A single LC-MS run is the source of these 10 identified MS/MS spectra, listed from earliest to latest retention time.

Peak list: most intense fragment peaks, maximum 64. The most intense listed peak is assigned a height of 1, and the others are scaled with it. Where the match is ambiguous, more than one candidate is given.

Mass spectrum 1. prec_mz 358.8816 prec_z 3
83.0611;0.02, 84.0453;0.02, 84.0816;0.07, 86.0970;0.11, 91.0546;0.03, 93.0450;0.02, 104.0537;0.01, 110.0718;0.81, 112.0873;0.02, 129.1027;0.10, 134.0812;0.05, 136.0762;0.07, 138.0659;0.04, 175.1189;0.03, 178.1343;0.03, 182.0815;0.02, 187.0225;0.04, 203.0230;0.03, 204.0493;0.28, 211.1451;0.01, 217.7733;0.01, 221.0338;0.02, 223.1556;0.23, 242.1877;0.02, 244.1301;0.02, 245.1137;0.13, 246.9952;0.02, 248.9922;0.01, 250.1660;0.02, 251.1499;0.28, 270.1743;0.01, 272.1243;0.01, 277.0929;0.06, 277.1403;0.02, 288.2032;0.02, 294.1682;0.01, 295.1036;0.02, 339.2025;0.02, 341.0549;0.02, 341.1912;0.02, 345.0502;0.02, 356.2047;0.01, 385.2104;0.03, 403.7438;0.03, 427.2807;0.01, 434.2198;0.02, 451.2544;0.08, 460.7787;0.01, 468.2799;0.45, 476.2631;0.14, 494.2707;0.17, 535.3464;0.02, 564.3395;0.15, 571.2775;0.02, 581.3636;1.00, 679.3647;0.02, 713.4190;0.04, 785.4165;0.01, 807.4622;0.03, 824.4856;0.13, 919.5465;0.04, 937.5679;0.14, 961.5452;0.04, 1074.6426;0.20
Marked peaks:
m/z 288.20: y2 +RL
m/z 581.36: y4 +HR
m/z 824.49: y6 +KD
m/z 937.57: y7 +L
m/z 251.15: b2 +HL
m/z 494.27: b4 +KD
m/z 427.28: y3-NH3
m/z 564.34: y4-NH3
m/z 679.36: y5-NH3
m/z 807.46: y6-NH3
m/z 403.74: y6-H2O++
m/z 460.78: y7-NH3++
m/z 476.26: b4-H2O
m/z 385.21: b6-H2O++
m/z 223.16: a2
m/z 242.19: LK internal
m/z 244.13: KD internal
m/z 294.17: HR internal
m/z 84.08: immonium K-NH3
m/z 86.10: immonium L/I
m/z 110.07: immonium H
m/z 112.09: immonium R-NH3
Shortlist:
#1 HLKDHRRL: 99%
Theoretical neutral mass: 1073.6206 Da | Intensity explained: 62% | Protein match: Zinc finger protein 574 (ZNF574, Q6ZN55) | Position in protein: 780-787 | Organism: Homo sapiens

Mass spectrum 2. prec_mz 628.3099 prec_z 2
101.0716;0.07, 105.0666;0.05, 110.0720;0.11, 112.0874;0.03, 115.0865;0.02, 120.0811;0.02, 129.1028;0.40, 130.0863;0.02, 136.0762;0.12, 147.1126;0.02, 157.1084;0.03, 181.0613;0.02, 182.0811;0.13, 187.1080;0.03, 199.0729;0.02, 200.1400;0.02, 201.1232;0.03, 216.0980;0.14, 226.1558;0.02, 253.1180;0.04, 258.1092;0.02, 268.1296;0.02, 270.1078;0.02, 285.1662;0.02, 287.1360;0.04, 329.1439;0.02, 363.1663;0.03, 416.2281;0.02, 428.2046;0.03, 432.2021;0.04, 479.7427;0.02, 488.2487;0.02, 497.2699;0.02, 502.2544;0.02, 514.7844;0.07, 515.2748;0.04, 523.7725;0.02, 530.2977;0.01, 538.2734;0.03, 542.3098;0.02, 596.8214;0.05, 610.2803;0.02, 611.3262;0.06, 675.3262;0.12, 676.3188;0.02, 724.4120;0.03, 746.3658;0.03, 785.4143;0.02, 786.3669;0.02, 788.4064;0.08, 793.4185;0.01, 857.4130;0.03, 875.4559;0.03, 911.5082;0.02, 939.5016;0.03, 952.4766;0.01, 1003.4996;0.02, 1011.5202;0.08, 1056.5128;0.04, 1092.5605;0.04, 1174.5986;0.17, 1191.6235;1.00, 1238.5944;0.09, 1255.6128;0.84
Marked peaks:
m/z 182.08: y1 +Y
m/z 253.12: y2 +A
m/z 285.17: b2 +RQ
m/z 432.20: b3 +M[+15.9949]
m/z 675.33: b5 +KD
m/z 788.41: b6 +I
m/z 1003.50: b8 +SQ
m/z 502.25: b8++
m/z 363.17: y3-H2O
m/z 611.33: b5-CH4SO
m/z 724.41: b6-CH4SO
m/z 939.50: b8-CH4SO
m/z 1056.51: b9-H2O
m/z 1255.61: precursor
m/z 101.07: immonium Q
m/z 112.09: immonium R-NH3
m/z 136.08: immonium Y
Shortlist:
#1 RQM[+15.9949]KDISQAY: 90%
Theoretical neutral mass: 1254.6027 Da | Intensity explained: 37% | Protein match: Annexin A3 (ANXA3, P12429) | Position in protein: 123-132 | Organism: Homo sapiens

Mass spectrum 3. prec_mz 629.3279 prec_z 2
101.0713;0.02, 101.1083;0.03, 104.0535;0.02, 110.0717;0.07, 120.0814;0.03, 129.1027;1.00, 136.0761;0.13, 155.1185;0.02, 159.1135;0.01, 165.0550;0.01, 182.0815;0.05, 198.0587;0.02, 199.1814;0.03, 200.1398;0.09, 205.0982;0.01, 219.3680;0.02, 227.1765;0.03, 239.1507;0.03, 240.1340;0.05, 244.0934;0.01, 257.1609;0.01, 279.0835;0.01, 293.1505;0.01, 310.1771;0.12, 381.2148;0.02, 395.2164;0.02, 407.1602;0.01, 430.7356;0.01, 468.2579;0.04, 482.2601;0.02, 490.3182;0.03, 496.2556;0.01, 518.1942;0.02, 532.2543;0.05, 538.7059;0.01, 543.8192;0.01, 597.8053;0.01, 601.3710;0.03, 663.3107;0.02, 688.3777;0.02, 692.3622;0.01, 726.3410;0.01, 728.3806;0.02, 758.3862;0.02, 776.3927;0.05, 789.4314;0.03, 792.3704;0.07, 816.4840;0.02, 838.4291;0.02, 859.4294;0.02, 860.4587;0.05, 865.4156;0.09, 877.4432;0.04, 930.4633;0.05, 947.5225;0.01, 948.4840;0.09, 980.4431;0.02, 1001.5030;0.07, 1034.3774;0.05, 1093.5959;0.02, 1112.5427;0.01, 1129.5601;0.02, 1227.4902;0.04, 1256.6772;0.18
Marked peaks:
m/z 182.08: y1 +Y
m/z 310.18: y2 +K
m/z 381.21: y3 +A
m/z 482.26: y4 +T
m/z 838.43: y7 +NEL
m/z 1001.50: y8 +Y
m/z 1129.56: y9 +Q
m/z 257.16: b2 +KQ
m/z 663.31: b5 +YNE
m/z 776.39: b6 +L
m/z 877.44: b7 +T
m/z 948.48: b8 +A
m/z 293.15: y2-NH3
m/z 1112.54: y9-NH3
m/z 239.15: b2-H2O
m/z 240.13: b2-NH3
m/z 758.39: b6-H2O
m/z 859.43: b7-H2O
m/z 930.46: b8-H2O
m/z 101.11: a1
m/z 407.16: YNE internal
m/z 101.07: immonium Q
m/z 136.08: immonium Y
Shortlist:
#1 KQYNELTAKY: 99%
Theoretical neutral mass: 1256.6401 Da | Intensity explained: 28% | Protein match: Centrosomal protein of 290 kDa (CEP290, O15078) | Position in protein: 967-976 | Organism: Homo sapiens

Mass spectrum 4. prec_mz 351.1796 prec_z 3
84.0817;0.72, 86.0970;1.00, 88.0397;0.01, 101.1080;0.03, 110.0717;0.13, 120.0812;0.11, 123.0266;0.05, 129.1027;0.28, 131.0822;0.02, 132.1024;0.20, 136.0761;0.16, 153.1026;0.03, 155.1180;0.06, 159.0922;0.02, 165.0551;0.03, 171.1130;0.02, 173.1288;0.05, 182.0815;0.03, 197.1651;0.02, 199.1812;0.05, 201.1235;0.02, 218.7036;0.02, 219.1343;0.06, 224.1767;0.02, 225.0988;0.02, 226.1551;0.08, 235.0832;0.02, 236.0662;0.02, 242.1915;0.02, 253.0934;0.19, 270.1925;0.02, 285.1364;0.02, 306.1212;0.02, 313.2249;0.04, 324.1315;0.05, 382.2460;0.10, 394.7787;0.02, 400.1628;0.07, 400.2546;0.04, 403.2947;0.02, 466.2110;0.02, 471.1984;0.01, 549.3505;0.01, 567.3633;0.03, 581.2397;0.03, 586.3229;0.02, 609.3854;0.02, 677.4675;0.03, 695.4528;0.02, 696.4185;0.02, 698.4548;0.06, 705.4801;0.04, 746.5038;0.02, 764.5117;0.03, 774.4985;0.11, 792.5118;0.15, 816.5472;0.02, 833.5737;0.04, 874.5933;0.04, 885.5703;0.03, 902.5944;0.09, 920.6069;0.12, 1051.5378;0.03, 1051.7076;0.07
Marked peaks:
m/z 182.08: y1 +Y
m/z 466.21: y3 +HF
m/z 581.24: y4 +D
m/z 313.22: b3 +KLA
m/z 400.25: b4 +S
m/z 586.32: b6 +AD
m/z 224.18: b2-H2O
m/z 382.25: b4-H2O
m/z 101.11: a1
m/z 324.13: ADH internal
m/z 400.16: DHF internal
m/z 471.20: ADHF internal
m/z 84.08: immonium K-NH3
m/z 86.10: immonium L/I
m/z 88.04: immonium D
m/z 110.07: immonium H
m/z 120.08: immonium F
m/z 136.08: immonium Y
Shortlist:
#1 KLASADHFY: 99%
Theoretical neutral mass: 1050.5134 Da | Intensity explained: 52% | Protein match: Inverted formin-2 (INF2, Q27J81) | Position in protein: 697-705 | Organism: Homo sapiens

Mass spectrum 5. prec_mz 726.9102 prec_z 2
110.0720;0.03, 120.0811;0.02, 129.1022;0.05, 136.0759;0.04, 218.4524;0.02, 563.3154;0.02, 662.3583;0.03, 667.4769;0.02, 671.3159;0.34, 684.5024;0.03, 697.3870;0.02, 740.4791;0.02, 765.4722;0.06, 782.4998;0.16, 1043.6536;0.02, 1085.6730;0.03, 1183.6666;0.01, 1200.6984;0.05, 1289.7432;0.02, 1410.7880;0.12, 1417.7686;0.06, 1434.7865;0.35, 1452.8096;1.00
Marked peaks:
m/z 671.32: y5
m/z 667.48: b5
m/z 782.50: b6 +D
m/z 1085.67: b8 +FR
m/z 1200.70: b9 +D
m/z 765.47: b6-NH3
m/z 1183.67: b9-NH3
m/z 1452.81: precursor
m/z 120.08: immonium F
m/z 136.08: immonium Y
Shortlist:
#1 RLRLKDFRDAY: 90%
Theoretical neutral mass: 1451.7997 Da | Intensity explained: 69% | Protein match: H(+)/Cl(-) exchange transporter 7 (CLCN7, P51798) | Position in protein: 705-715 | Organism: Homo sapiens

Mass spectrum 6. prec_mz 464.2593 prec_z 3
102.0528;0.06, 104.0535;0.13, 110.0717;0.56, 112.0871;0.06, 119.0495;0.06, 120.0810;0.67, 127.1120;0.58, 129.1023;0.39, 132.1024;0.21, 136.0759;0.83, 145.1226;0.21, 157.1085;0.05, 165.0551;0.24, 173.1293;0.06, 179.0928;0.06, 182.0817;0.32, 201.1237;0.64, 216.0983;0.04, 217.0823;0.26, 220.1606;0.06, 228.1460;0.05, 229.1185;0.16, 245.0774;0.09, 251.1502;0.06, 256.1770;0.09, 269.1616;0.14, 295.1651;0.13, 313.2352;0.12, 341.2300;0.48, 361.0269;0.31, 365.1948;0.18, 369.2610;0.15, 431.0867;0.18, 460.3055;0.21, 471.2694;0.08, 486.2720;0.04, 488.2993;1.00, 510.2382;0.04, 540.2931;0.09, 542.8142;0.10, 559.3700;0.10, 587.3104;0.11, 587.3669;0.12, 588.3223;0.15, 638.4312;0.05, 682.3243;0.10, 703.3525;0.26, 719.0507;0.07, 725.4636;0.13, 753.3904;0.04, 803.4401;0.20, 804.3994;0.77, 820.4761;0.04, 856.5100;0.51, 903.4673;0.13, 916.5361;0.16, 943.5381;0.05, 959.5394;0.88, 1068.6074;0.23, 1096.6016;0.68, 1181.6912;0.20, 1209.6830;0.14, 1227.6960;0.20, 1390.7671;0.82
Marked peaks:
m/z 182.08: y1 +Y
m/z 295.17: y2 +L
m/z 588.32: y4 +RH
m/z 703.35: y5 +D
m/z 804.40: y6 +T
m/z 903.47: y7 +V
m/z 228.15: b2 +RA
m/z 341.23: b3 +I
m/z 488.30: b4 +F
m/z 587.37: b5 +V
m/z 803.44: b7 +TD
m/z 959.54: b8 +R
m/z 1096.60: b9 +H
m/z 1209.68: b10 +L
m/z 471.27: b4-NH3
m/z 540.29: b9-NH3++
m/z 313.24: a3
m/z 460.31: a4
m/z 559.37: a5
m/z 1068.61: a9
m/z 1181.69: a10
m/z 1390.77: precursor
m/z 173.13: VT-CO internal
m/z 201.12: VT internal
m/z 217.08: TD internal
m/z 251.15: HL internal
m/z 510.24: TDRH internal
m/z 110.07: immonium H
m/z 112.09: immonium R-NH3
m/z 120.08: immonium F
m/z 136.08: immonium Y
Shortlist:
#1 RAIFVTDRHLY: 99%
Theoretical neutral mass: 1389.7517 Da | Intensity explained: 68% | Protein match: Unconventional myosin-Id (MYO1D, O94832) | Position in protein: 875-885 | Organism: Homo sapiens

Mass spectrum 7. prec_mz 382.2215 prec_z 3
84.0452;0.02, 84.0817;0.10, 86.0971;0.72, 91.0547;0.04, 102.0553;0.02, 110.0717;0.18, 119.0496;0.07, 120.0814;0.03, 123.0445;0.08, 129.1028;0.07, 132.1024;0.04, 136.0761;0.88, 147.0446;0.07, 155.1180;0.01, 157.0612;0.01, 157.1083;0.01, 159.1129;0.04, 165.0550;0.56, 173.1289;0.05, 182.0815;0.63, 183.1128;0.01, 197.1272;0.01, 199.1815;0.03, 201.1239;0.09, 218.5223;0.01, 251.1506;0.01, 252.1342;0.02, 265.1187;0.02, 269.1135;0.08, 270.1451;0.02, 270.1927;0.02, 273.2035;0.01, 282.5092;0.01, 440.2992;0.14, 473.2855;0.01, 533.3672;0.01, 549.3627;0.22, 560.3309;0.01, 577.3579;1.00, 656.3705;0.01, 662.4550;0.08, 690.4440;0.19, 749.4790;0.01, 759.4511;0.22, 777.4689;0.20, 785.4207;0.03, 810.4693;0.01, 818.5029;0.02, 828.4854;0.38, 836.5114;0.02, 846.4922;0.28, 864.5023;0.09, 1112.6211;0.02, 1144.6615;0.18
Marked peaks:
m/z 182.08: y1 +Y
m/z 270.19: b2 +RI
m/z 440.30: b4 +LG
m/z 577.36: b5 +H
m/z 690.44: b6 +L
m/z 777.47: b7 +S
m/z 864.50: b8 +S
m/z 560.33: b5-NH3
m/z 846.49: b8-H2O
m/z 473.29: b9-H2O++
m/z 549.36: a5
m/z 749.48: a7
m/z 836.51: a8
m/z 173.13: LS-CO internal
m/z 183.11: LS-H2O internal
m/z 201.12: LS internal
m/z 251.15: HL internal
m/z 86.10: immonium L/I
m/z 110.07: immonium H
m/z 136.08: immonium Y
Shortlist:
#1 RILGHLSSVY: 99%
Theoretical neutral mass: 1143.6400 Da | Intensity explained: 67%

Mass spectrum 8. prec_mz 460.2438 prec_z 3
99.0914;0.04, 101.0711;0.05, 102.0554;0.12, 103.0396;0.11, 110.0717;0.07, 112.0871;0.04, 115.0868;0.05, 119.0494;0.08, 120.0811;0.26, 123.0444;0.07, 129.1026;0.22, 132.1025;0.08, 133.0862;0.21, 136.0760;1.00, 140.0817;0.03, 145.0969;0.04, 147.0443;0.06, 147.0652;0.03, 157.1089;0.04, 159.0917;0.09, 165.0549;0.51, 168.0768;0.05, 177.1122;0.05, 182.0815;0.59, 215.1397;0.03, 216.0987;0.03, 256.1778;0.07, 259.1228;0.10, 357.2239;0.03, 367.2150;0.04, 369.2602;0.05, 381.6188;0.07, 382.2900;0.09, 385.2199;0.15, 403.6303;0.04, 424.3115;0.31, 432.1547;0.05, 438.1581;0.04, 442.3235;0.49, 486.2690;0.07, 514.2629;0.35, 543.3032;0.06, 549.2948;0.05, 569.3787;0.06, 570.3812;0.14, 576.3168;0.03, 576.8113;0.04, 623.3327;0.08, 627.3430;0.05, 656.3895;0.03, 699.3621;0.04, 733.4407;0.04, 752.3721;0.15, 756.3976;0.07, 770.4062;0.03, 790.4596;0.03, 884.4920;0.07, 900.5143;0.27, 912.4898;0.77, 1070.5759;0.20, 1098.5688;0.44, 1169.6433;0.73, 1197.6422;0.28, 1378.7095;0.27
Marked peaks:
m/z 182.08: y1 +Y
m/z 623.33: y4 +RWV
m/z 752.37: y5 +E
m/z 256.18: b2 +RV
m/z 385.22: b3 +E
m/z 514.26: b4 +E
m/z 627.34: b5 +L
m/z 756.40: b6 +E
m/z 912.49: b7 +R
m/z 1098.57: b8 +W
m/z 1197.64: b9 +V
m/z 120.08: b2-NH3++
m/z 367.22: b3-H2O
m/z 357.22: a3
m/z 486.27: a4
m/z 884.49: a7
m/z 1070.58: a8
m/z 1169.64: a9
m/z 1378.71: precursor
m/z 102.06: immonium E
m/z 112.09: immonium R-NH3
m/z 136.08: immonium Y
m/z 159.09: immonium W
Shortlist:
#1 RVEELERWVY: 99%
Theoretical neutral mass: 1377.7041 Da | Intensity explained: 60% | Protein match: Dynactin subunit 3 (DCTN3, O75935) | Position in protein: 13-22 | Organism: Homo sapiens

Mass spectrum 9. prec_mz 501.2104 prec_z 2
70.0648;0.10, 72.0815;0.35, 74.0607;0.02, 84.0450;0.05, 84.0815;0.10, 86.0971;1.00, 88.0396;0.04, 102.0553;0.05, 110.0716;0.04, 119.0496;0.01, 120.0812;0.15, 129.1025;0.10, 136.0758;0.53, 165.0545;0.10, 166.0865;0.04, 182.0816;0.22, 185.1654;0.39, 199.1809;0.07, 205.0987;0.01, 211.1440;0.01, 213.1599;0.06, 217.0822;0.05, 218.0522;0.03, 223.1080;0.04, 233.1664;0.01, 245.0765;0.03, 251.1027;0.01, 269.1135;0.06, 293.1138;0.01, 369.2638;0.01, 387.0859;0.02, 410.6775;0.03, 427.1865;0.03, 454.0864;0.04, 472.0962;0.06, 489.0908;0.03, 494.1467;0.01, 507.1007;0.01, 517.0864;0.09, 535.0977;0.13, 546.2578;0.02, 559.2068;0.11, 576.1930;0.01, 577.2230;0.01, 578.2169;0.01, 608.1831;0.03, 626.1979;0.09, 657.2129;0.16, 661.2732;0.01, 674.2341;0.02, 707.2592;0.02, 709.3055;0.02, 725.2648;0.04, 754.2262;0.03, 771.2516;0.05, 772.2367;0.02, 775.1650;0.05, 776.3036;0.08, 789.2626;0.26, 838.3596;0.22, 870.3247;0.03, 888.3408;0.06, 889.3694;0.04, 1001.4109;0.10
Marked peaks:
m/z 166.09: y1 +F
m/z 559.21: y4 +DDY
m/z 674.23: y5 +D
m/z 789.26: y6 +D
m/z 888.34: y7 +V
m/z 213.16: b2 +IV
m/z 771.25: y6-H2O
m/z 870.32: y7-H2O
m/z 185.17: a2
m/z 1001.41: precursor
m/z 72.08: immonium V
m/z 86.10: immonium L/I
m/z 88.04: immonium D
m/z 120.08: immonium F
m/z 136.08: immonium Y
Shortlist:
#1 IVDDDDYF: 98%
Theoretical neutral mass: 1000.4026 Da | Intensity explained: 56% | Protein match: DNA fragmentation factor subunit alpha (DFFA, O00273) | Position in protein: 69-76 | Organism: Homo sapiens

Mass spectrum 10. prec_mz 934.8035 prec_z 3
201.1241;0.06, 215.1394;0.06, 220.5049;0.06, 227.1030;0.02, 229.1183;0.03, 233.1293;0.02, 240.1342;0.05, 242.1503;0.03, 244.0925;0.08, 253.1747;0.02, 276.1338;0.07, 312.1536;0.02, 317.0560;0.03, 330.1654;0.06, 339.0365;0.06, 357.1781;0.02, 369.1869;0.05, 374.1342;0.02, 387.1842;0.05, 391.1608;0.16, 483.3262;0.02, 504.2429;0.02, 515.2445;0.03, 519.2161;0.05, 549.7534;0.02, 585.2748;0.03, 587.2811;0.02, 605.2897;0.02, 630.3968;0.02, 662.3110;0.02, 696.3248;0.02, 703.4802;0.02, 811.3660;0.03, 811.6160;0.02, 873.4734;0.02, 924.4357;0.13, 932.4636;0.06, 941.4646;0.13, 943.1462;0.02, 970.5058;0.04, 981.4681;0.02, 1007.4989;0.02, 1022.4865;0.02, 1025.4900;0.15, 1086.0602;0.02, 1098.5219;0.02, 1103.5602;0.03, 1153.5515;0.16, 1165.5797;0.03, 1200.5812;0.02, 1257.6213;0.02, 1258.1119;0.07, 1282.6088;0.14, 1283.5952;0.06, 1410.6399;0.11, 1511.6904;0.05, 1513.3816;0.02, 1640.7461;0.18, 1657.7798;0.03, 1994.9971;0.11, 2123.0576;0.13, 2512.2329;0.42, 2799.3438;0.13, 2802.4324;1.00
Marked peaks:
m/z 696.32: b6
m/z 811.37: b7 +D
m/z 924.44: b8 +L
m/z 1025.49: b9 +T
m/z 1153.55: b10 +Q
m/z 1282.61: b11 +E
m/z 1410.64: b12 +Q
m/z 1511.69: b13 +T
m/z 1640.75: b14 +E
m/z 941.46: b16++ +KL
m/z 1995.00: b17 +L
m/z 2123.06: b18 +Q
m/z 387.18: y4-H2O
m/z 515.24: y5-H2O
m/z 662.31: y6-H2O
m/z 1007.50: b9-H2O
m/z 504.24: b9-H2O++
m/z 932.46: b16-H2O++
m/z 312.15: DLT-H2O internal
m/z 330.17: DLT internal
m/z 357.18: QDL internal
m/z 391.16: FQD internal
m/z 483.33: KLLQ internal
m/z 519.22: QFQD internal
Shortlist:
#1 [+42.0106]-AAPEERDLTQEQTEKLLQFQDLTG: 99%
Theoretical neutral mass: 2801.3719 Da | Intensity explained: 40% | Protein match: FAS-associated factor 2 (FAF2, Q96CS3) | Position in protein: 2-25 | Organism: Homo sapiens

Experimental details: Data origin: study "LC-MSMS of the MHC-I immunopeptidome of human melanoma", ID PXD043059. The specimen is from Homo sapiens. Experimental condition: extract: MHC class I immunoprecipitated peptides. No protease was used to prepare these peptides. The mass spectrometer used for acquisition was orbitrap.